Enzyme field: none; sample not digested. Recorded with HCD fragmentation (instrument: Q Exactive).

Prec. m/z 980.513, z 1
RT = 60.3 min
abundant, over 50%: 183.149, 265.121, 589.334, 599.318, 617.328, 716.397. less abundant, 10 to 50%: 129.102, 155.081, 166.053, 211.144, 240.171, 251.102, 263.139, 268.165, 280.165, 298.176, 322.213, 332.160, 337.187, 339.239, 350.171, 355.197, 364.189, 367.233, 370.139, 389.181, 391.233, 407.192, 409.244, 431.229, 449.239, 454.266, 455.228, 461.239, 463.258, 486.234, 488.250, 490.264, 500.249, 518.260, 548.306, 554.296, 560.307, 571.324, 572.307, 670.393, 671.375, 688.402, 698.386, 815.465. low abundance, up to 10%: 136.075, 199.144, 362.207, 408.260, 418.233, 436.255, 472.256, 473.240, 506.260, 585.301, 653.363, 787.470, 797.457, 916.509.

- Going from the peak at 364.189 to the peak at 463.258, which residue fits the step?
  gap=99.069; residue=valine (V); residue mass=99.068

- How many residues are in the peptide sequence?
  The peptide has 9 residues.

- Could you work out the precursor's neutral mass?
  It is 979.506 Da, since (m/z − 1.00728) × 1 gives that value.

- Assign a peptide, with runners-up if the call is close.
  1) GPISYVVVM[+15.9949] (99%)

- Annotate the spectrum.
  * 617.328 = b6
* 716.397 = b7
* 265.121 = y2
* 599.318 = b6-H2O
* 589.334 = a6
* 183.149 = internal PI-CO
* 350.171 = internal SYV
* 268.165 = b3
* 449.239 = internal SYVV
* 688.402 = a7
* 698.386 = b7-H2O
* 166.053 = y1
* 518.260 = b5
* 240.171 = a3
* 500.249 = b5-H2O
* 490.264 = a5
* 364.189 = y3
* 815.465 = b8
* 463.258 = y4
* 155.081 = b2
* 355.197 = b4
* 337.187 = b4-H2O
* 332.160 = internal SYV-H2O
* 251.102 = internal SY
* 298.176 = internal PIS
* 560.307 = internal PISYV
* 280.165 = internal PIS-H2O
* 211.144 = internal PI
* 461.239 = internal PISY
* 263.139 = internal YV
* 797.457 = b8-H2O
* 136.075 = imm. Y
* 787.470 = a8
* 362.207 = internal YVV
* 199.144 = internal VV
* 916.509 = precursor-CH4SO

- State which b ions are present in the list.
  b2, b3, b4, b5, b6, b7 and b8.

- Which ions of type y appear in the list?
  y1, y2, y3 and y4.

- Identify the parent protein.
  Heterogeneous nuclear ribonucleoprotein L (HNRNPL, P14866), residues 126 to 134.

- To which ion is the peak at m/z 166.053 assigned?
  m/z 166.053 represents y1, namely the last residue (M), charge 1+.